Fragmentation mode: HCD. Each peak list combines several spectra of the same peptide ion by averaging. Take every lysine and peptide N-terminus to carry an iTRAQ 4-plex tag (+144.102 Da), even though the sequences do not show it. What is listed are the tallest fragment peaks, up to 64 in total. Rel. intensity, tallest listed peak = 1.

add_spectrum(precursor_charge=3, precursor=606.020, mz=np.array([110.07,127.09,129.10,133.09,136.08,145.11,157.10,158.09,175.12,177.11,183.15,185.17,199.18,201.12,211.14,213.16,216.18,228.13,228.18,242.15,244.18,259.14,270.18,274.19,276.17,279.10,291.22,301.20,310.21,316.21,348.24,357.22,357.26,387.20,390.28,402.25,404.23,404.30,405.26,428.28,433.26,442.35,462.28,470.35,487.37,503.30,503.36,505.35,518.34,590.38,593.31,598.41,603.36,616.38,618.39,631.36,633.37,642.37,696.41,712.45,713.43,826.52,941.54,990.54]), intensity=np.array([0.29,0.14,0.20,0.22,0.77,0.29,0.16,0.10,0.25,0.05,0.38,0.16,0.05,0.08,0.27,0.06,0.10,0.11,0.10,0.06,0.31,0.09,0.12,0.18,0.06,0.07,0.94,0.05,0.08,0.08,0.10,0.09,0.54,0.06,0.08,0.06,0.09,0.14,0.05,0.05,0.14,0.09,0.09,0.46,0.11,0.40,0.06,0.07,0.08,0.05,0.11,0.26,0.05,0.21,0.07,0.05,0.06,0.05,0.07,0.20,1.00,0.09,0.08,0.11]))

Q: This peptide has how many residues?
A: The peptide has 14 residues.

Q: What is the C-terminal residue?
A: R, arginine.

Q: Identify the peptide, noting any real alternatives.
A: VILQNYDIPIVQTR (prob. 99%)

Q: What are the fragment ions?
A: 136.08 immonium Y; 145.11 whole tag; 158.09 y1-17; 175.12 y1; 183.15 int. IP-28; 185.17 int. IV-28; 211.14 int. IP; 213.16 int. IV; 216.18 a1; 228.13 int. VQ; 242.15 int. LQ; 244.18 b1; 259.14 y2-17; 276.17 y2; 279.10 int. YD; 310.21 int. PIV; 357.22 y6^2+; 357.26 b2; 387.20 y3-17; 404.23 y3; 442.35 a3; 470.35 b3; 503.30 y4; 598.41 b4; 616.38 y5; 696.41 y6-17; 712.45 b5; 713.43 y6; 826.52 y7; 941.54 y8; 990.54 b7

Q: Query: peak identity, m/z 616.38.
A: Ion: y5. m/z: 616.38. Corresponds to the last 5 residues (IVQTR), charge 1+.